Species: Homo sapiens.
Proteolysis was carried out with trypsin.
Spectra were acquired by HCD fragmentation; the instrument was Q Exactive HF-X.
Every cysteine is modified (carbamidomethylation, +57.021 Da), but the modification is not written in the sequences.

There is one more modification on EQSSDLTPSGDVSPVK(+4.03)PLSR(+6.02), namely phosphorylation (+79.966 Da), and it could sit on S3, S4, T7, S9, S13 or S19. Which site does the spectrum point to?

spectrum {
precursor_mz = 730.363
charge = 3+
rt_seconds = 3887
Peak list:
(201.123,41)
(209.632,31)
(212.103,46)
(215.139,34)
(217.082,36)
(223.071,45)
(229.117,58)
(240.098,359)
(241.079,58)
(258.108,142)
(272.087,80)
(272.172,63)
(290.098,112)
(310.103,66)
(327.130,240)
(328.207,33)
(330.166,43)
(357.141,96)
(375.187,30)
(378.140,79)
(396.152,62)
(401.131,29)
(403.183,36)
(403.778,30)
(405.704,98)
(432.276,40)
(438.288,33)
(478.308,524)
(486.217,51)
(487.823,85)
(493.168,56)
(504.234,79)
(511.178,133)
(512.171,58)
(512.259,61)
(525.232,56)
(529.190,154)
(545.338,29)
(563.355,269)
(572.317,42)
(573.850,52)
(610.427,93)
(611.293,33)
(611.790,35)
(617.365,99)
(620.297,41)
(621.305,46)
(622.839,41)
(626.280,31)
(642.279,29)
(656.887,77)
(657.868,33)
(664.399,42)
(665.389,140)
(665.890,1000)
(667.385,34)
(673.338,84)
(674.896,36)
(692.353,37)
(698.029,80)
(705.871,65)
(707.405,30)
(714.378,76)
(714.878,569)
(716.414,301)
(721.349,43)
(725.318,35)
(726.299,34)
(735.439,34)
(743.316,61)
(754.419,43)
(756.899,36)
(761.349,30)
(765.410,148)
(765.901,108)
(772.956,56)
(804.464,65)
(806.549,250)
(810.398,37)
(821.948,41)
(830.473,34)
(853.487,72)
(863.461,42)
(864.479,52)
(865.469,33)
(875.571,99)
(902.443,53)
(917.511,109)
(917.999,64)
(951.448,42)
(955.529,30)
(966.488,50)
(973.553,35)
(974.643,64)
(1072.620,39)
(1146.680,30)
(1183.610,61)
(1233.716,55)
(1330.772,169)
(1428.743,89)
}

For y11^2 at 622.839, y8 at 973.553 and y9 at 1072.620, S13 gives a match and placement on S9 gives none. On the basis of y11^2 at 622.839, y13^2 at 714.878 and y13 at 1428.743, the site that fits is S13, not T7. What is seen for y4 at 478.308, y5 at 610.427 and y7 at 806.549 fits S13 and does not fit S19. The location is S13: EQSSDLTPSGDVS(+79.97)PVK(+4.03)PLSR(+6.02).

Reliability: high, 99%
Labelled peaks: 201.123 is internal LS | 215.139 is internal LT | 229.117 is internal DL | 240.098 is b2-H2O | 241.079 is b2-NH3 | 258.108 is b2 | 272.087 is internal SSD-H2O | 290.098 is internal SSD | 327.130 is b3-H2O | 330.166 is internal DLT | 357.141 is internal PSGD | 403.183 is internal SSDL | 403.778 is y7^2 | 438.288 is y8-H3PO4^2 | 478.308 is y4 | 487.823 is y9-H3PO4^2 | 529.190 is b5-H2O | 545.338 is y10-H3PO4^2 | 573.850 is y11-H3PO4^2 | 610.427 is y5 | 617.365 is y12-H3PO4^2 | 622.839 is y11^2 | 642.279 is b6-H2O | 665.890 is y13-H3PO4^2 | 705.871 is y13-H2O^2 | 714.878 is y13^2 | 716.414 is y14-H3PO4^2 | 743.316 is b7-H2O | 765.410 is y14^2 | 772.956 is y15-H3PO4^2 | 806.549 is y7 | 821.948 is y15^2 | 830.473 is y16-H3PO4^2 | 875.571 is y8-H3PO4 | 917.511 is y18-H3PO4^2 | 955.529 is y8-H2O | 966.488 is y18^2 | 973.553 is y8 | 974.643 is y9-H3PO4 | 1072.620 is y9 | 1146.680 is y11-H3PO4 | 1233.716 is y12-H3PO4 | 1330.772 is y13-H3PO4 | 1428.743 is y13